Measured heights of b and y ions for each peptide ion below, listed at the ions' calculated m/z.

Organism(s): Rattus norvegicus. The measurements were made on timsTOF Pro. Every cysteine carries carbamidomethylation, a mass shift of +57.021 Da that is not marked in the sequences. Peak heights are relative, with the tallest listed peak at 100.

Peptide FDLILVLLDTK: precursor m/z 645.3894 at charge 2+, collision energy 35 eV
263.1026 38 b2
376.1867 100 b3
476.2715 41 y4
589.3555 11 y5
914.5921 25 y8
1027.6761 11 y9
1142.7031 23 y10

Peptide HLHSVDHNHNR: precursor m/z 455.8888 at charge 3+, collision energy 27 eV
251.1503 58 b2
287.6584 51 b5(2+)
289.1619 37 y2
339.1649 86 y5(2+)
388.2092 52 b3
413.7014 67 b7(2+)
426.2208 59 y3
489.7286 48 y8(2+)
539.2523 38 b9(2+)
540.2637 100 y4
558.2581 67 y9(2+)
574.3096 7 b5
614.8001 60 y10(2+)
677.3226 94 y5
689.3365 57 b6
792.3495 63 y6
826.3954 30 b7
891.4180 41 y7
978.4500 47 y8

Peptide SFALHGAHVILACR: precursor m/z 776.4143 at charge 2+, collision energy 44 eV
235.1077 100 b2
306.1448 70 b3
335.1496 53 y2
519.2708 75 y4
556.2878 9 b5
613.3093 53 b6
632.3549 83 y5
684.3464 14 b7
731.4233 24 y6
821.4053 27 b8
868.4822 29 y7
920.4737 18 b9
996.5408 49 y9
1133.5996 68 y10

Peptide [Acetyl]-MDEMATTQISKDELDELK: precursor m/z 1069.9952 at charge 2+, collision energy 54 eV
260.1969 21 y2
289.0853 14 b2
389.2395 26 y3
418.1279 100 b3
504.2664 21 y4
549.1683 49 b4
617.3505 18 y5
620.2054 31 b5
721.2531 29 b6
746.3931 10 y6
822.3008 11 b7
861.4200 16 y7
989.5150 4 y8
1063.4435 19 b9
1076.5470 8 y9
1189.6311 14 y10
1278.5704 14 b11
1519.7850 7 y13
1590.8221 6 y14

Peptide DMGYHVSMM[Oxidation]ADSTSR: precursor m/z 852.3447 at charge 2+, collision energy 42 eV
604.2184 51 b5
636.2947 100 y6
703.2868 62 b6
783.3301 65 y7
1001.4026 58 y9
1100.4711 59 y10

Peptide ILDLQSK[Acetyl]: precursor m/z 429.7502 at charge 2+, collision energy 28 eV
227.1754 30 b2
276.1554 36 y2
342.2024 46 b3
404.2140 21 y3
517.2980 51 y4
632.3250 100 y5
745.4091 61 y6